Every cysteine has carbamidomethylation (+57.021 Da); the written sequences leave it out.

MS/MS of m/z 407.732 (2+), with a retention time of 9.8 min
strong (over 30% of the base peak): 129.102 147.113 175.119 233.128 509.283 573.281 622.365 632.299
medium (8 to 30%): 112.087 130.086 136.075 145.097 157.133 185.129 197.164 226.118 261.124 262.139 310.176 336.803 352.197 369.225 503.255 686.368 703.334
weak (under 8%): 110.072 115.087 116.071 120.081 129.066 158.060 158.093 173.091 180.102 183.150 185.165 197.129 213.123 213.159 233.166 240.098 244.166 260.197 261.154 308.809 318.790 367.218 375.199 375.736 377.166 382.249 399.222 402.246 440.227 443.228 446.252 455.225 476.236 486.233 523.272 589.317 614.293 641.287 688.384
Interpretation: KLGM(ox)PPR (good)
Mods: oxidation on M4
Elemental formula: C35H63N11O9S
Theoretical neutral mass: 813.4531 Da
Cleavages seen: 4 of 6
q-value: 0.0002
Precursor neutral mass: 813.449 Da
Identified fragments: 175.119: y1, 369.225: y3, 573.281: y5, 686.368: y6, 446.252: b4, 158.093: y1-NH3, 352.197: y3-NH3, 509.283: y5-CH4SO, 622.365: y6-CH4SO, 382.249: b4-CH4SO, 375.736: precursor-CH4SO++, 399.222: precursor-NH3++, 112.087: imm. R-NH3

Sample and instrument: Protease for the digest: trypsin. The mass spectrometer used was Q Exactive, with HCD as the fragmentation method.